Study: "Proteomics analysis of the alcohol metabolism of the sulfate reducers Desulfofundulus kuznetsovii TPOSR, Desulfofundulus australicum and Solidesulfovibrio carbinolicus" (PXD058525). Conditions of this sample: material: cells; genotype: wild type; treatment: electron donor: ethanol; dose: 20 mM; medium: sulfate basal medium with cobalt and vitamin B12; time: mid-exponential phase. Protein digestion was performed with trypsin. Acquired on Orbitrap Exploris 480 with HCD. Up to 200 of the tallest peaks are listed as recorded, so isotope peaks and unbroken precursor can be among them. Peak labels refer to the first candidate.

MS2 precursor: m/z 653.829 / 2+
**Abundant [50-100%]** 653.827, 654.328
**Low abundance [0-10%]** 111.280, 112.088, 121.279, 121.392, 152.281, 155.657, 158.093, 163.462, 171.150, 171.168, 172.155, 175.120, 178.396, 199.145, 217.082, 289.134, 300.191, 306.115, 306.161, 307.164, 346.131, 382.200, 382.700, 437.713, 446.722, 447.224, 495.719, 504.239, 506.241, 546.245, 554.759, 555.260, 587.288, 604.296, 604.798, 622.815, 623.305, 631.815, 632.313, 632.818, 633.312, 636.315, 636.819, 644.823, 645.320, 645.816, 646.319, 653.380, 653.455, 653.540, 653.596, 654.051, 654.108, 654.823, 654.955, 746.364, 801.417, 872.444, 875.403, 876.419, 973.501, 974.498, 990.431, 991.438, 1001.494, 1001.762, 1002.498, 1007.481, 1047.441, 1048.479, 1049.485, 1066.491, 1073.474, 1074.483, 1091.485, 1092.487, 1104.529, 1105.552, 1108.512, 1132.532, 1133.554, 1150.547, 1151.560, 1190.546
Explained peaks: immonium R-NH3 = 112.088, y1-NH3+ = 158.093, a2+ = 171.150, a2+ isotope = 172.155, y1+ = 175.120, b2+ = 199.145, TD internal = 217.082, y2-NH3+ = 289.134, b3+ = 300.191, y2+ = 306.161, y2+ isotope = 307.164, y6++ = 382.200, y6++ isotope = 382.700, y7-H2O++ = 437.713, y7++ = 446.722, y7++ isotope = 447.224, y8-NH3++ = 495.719, y8++ = 504.239, y4+ = 506.241, y9-NH3++ = 546.245, y9++ = 554.759, y9++ isotope = 555.260, y10++ = 604.296, y10++ isotope = 604.798, precursor-H2O++ = 644.823, precursor-H2O++ isotope = 645.320, precursor-H2O++ 2nd isotope = 645.816, precursor-H2O++ 3rd isotope = 646.319, precursor++ = 653.827, precursor++ isotope = 654.328, precursor++ 2nd isotope = 654.823, y6-NH3+ = 746.364, b7+ = 801.417, b8+ = 872.444, y7-NH3+ = 875.403, a9+ = 973.501, a9+ isotope = 974.498, y8-NH3+ = 990.431, y8-NH3+ isotope = 991.438, b9+ = 1001.494, b9+ isotope = 1002.498, y9-NH3+ = 1091.485, y9-NH3+ isotope = 1092.487, y9+ = 1108.512, b10+ = 1132.532, y10-NH3+ = 1190.546
Peptide candidates:
- VVTDETRAEMR [0.99]
Modifications: none | Theoretical neutral mass: 1305.6347 Da | Share of listed intensity explained: 94% | Backbone bonds with an ion: 9 of 10 | From protein: Ketol-acid reductoisomerase (NADP(+)) (ilvC, A0A4P6I1G9) | Location: 265-275